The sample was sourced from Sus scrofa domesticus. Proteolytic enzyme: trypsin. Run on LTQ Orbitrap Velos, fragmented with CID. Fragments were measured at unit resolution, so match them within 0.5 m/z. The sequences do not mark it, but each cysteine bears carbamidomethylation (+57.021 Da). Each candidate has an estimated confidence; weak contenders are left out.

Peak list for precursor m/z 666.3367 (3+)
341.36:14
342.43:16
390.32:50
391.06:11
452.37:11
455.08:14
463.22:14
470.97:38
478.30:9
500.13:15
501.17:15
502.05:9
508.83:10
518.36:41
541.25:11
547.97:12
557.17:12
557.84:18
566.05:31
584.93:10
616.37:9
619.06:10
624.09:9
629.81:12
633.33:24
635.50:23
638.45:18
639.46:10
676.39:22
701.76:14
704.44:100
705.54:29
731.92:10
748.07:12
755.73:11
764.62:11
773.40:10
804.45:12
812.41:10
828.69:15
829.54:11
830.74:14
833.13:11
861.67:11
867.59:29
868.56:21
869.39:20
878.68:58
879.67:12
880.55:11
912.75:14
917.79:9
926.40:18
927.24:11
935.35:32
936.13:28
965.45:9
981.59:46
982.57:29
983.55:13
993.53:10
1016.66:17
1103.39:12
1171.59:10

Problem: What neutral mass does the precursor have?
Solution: By the relation M = (m/z − 1.00728) × 3, M is 1995.988 Da.

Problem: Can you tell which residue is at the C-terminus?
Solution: Lysine, K.

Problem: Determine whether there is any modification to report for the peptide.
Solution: No.

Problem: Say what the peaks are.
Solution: 341.36 = b3+, 390.32 = y3+, 508.83 = b9++, 518.36 = y4+, 566.05 = b10++, 638.45 = b11-H2O++, 704.44 = y5+, 705.54 = y5+ isotope, 804.45 = b13++, 833.13 = b14++, 867.59 = y6+ or b8-H2O+, 878.68 = y14++, 935.35 = y15++, 981.59 = y7+, 982.57 = y7+ isotope, 1016.66 = b9+

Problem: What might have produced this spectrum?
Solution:
1. KIVKETEGMNYWQGWK [confident]

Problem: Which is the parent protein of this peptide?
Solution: Lysozyme-like protein 1 (LOC100517051, A0A8D0UA14), residues 115 to 130; the same sequence is also encoded elsewhere (other genes: 2).

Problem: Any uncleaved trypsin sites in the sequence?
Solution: 2, located after K1 and K4.

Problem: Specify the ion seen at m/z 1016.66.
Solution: The peak at m/z 1016.66 is b9+: the first 9 residues (KIVKETEGM), charge 1+.

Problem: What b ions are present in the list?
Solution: b3, b9, b10, b13 and b14.